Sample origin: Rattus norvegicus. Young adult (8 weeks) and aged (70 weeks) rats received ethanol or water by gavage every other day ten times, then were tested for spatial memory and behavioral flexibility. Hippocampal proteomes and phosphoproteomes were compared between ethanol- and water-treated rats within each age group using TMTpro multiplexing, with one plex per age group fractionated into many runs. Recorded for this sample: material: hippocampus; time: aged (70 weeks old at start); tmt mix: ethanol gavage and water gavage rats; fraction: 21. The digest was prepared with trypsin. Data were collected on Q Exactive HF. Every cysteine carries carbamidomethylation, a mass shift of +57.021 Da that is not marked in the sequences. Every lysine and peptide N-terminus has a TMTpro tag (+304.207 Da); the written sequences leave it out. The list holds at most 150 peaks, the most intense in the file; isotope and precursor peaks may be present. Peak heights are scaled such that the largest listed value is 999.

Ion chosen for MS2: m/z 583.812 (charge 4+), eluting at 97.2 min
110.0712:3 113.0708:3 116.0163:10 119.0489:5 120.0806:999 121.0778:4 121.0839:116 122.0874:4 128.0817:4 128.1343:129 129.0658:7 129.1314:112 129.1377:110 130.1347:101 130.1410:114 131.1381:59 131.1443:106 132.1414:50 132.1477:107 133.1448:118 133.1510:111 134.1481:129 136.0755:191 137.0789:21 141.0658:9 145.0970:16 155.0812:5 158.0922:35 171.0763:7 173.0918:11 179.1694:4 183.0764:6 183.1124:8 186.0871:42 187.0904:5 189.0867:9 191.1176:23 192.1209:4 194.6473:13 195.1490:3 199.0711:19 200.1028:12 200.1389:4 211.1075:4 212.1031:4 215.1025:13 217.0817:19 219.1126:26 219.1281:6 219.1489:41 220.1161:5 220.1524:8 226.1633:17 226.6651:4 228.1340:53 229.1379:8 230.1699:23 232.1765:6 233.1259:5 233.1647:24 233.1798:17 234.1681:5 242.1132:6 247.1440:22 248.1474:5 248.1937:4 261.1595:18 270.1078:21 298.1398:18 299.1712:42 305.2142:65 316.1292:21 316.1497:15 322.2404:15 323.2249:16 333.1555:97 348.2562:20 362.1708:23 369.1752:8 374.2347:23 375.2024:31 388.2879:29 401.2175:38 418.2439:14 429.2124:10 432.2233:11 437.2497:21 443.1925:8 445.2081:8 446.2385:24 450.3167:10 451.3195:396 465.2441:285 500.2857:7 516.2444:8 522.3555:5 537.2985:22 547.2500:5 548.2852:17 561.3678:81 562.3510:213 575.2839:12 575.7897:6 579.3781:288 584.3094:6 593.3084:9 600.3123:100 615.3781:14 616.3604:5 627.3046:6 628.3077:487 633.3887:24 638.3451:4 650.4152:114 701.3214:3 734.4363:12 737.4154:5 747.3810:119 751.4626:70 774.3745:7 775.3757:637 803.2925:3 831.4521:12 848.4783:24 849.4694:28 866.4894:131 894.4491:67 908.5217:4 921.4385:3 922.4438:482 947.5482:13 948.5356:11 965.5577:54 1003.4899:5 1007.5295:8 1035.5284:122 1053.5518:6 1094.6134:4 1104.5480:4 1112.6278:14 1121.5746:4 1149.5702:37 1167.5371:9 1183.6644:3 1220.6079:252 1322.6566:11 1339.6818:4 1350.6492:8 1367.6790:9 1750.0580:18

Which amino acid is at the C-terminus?
Lysine (K).

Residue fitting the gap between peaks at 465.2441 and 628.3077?
With a residue mass of 163.0633, tyrosine (Y) matches the gap of 163.0636.

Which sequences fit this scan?
* CYFFLNAFVDTAQK | 99%

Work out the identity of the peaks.
120.0806: Imm-F, 775.3757: b3+, 628.3077: b2+, 922.4438: b4+, 451.3195: y1+, 579.3781: y2+, 465.2441: b1+, 1220.6079: b7+, 562.3510: y2-NH3+, 136.0755: Imm-Y, 866.4894: y5+, 134.1481: tag reporter, 128.1343: tag reporter, 1035.5284: b5+, 747.3810: a3+, 133.1448: tag reporter, 121.0839: Imm-F iso1, 650.4152: y3+, 130.1410: tag reporter, 129.1314: tag reporter, 133.1510: tag reporter, 129.1377: tag reporter, 132.1477: tag reporter, 131.1443: tag reporter, 130.1347: tag reporter, 600.3123: a2+, 333.1555: int NAF, 561.3678: y2-H2O+, 751.4626: y4+, 894.4491: a4+, 305.2142: whole tag, 131.1381: tag reporter, 965.5577: y6+, 228.1340: int LN, 132.1414: tag reporter, 299.1712: int LNA, 186.0871: int NA, 219.1489: int FV-CO, 1149.5702: b6+, 158.0922: int NA-CO, 375.2024: int FLN, 849.4694: y5-NH3+, 219.1126: int AF, 633.3887: y3-NH3+, 233.1647: int FL-CO, 848.4783: y5-H2O+, 446.2385: int FLNA, 191.1176: int AF-CO, 362.1708: int FVD, 247.1440: int FV, 137.0789: Imm-Y iso1, 437.2497: a1+, 217.0817: int DT, 199.0711: int DT-H2O, 298.1398: int VDT-H2O, 261.1595: int FL, 226.1633: y1++, 145.0970: int TA-CO, 316.1497: int VDT, 1112.6278: y7+, 947.5482: y6-H2O+, 215.1025: int VD, 200.1028: int AQ, 734.4363: y4-NH3+, 948.5356: y6-NH3+, 432.2233: int NAFV, 173.0918: int TA, 189.0867: int DT-CO, 1367.6790: b8+, 220.1524: int FV-CO iso1, 1350.6492: b8-NH3+, 1007.5295: a5+, 229.1379: int LN iso1, 155.0812: int TA-H2O, 220.1161: int AF iso1, 234.1681: int FL-CO iso1, 248.1474: int FV iso1, 187.0904: int NA iso1, 226.6651: y1++ iso1, 1121.5746: a6+, 192.1209: int AF-CO iso1, 122.0874: Imm-F iso2, 200.1389: int LN-CO, 1339.6818: a8+, 1094.6134: y7-H2O+, 1183.6644: y8+

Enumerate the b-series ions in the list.
b1, b2, b3, b4, b5, b6, b7 and b8.

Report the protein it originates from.
Bleomycin hydrolase (Blmh, P70645), residues 111 to 124.